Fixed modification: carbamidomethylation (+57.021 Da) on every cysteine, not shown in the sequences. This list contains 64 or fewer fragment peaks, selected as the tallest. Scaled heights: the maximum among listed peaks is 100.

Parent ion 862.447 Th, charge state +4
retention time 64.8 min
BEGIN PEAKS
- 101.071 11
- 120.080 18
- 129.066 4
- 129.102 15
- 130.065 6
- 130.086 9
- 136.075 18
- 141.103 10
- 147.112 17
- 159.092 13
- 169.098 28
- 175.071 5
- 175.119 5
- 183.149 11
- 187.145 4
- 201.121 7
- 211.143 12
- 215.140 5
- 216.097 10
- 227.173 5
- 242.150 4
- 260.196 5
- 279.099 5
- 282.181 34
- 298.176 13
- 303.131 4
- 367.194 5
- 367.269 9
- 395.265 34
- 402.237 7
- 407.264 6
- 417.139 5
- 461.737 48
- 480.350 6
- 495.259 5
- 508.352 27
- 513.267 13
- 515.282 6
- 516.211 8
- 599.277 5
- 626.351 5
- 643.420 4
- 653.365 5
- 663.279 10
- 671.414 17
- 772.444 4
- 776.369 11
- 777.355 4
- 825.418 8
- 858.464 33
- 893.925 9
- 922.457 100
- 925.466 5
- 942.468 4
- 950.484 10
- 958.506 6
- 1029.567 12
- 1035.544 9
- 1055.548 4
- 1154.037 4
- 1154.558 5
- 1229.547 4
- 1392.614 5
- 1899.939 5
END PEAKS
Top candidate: PAILLYTADAGENWDRIPLSSQLPGDM(+15.99)VFIK, high, 98%
PTMs: oxidation on M27
Elemental formula: C157H244N38O47S
Theoretical neutral mass: 3445.7592 Da
Intensity explained: 85%
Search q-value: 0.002
Precursor neutral mass: 3445.759 Da
Fragment annotation: y8 at 922.46, y8^2 at 461.74, b3 at 282.18, b4 at 395.27, y8-64 at 858.46, b2 at 169.10, b5 at 508.35, imm(F) at 120.08, imm(Y) at 136.08, y1 at 147.11, b6 at 671.41, y1-18 at 129.10, int(PLSSQ) at 513.27, imm(W) at 159.09, int(PLS) at 298.18, b10 at 1029.57, int(IP) at 211.14, int(IP-28) at 183.15, imm(Q) at 101.07, int(SQ) at 216.10, b17^2 at 950.48, a2 at 141.10, int(PGDM(+15.99)VF) at 663.28, y9 at 1035.54, y1-17 at 130.09, b16^2 at 893.93, a4 at 367.27, int(PGDM(+15.99)V) at 516.21, y7 at 825.42, int(LS) at 201.12, y3 at 407.26, a5 at 480.35, b9 at 958.51, int(IL) at 227.17, y2 at 260.20, int(SS) at 175.07, y5 at 653.37, int(PLSSQL) at 626.35, b17 at 1899.94, b19^2 at 1055.55, int(SSQ) at 303.13, int(AG) at 129.07, int(QL) at 242.15

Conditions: The sample derives from Arabidopsis thaliana. The sample: strain: Col-0; material: seedling nuclei; time: 15-day-old seedlings; medium: MS medium with 1% sucrose; extract: nuclear protein extract. The proteins underwent trypsin digestion. The mass spectrometer used for acquisition was Q Exactive Plus.